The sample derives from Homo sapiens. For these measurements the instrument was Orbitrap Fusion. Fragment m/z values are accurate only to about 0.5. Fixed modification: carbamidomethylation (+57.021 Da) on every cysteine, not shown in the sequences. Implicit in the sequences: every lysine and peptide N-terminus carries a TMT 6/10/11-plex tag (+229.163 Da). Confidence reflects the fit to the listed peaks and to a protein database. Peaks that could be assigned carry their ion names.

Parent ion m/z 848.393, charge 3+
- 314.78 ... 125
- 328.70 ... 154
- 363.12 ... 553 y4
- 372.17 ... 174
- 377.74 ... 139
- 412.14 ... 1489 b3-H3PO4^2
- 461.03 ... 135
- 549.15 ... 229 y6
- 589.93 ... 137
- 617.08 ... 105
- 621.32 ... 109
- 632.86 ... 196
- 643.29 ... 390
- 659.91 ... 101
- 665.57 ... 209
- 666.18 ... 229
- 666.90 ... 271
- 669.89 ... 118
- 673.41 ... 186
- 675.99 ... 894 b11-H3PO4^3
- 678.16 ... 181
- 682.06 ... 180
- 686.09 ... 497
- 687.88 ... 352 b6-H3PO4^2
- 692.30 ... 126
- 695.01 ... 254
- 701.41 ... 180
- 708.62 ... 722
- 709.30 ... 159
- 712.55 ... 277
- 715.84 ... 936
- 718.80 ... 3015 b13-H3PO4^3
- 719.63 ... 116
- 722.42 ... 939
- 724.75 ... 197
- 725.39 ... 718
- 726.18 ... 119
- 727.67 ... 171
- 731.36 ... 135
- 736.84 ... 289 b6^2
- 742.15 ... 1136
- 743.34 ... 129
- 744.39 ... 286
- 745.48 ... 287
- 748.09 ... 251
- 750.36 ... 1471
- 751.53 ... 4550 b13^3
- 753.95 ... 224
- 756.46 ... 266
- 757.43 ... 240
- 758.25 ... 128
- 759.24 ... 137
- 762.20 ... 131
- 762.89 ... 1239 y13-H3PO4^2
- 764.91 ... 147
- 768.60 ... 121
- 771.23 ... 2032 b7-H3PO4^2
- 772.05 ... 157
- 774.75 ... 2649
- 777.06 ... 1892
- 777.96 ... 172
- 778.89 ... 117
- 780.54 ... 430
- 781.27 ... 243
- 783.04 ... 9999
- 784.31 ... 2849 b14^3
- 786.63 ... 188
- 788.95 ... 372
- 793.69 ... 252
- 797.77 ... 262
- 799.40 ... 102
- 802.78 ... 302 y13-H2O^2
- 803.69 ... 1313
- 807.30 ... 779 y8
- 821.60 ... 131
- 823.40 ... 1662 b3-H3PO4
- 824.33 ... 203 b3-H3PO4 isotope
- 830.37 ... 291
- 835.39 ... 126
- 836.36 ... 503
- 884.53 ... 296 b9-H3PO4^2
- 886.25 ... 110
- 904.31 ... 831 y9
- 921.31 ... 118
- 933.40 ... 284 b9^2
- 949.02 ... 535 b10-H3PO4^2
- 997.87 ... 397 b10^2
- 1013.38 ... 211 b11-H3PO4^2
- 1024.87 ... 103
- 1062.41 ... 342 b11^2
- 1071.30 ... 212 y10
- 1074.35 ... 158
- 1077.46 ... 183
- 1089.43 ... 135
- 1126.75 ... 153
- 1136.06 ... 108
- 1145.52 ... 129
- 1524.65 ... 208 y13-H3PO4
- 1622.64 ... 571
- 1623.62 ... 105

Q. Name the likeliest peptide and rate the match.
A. {"S[+79.9663]KS[+79.9663]PPKS[+79.9663]PEEEGAVSS": 0.99}

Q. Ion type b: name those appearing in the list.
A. b6, b9, b10, b11, b13 and b14.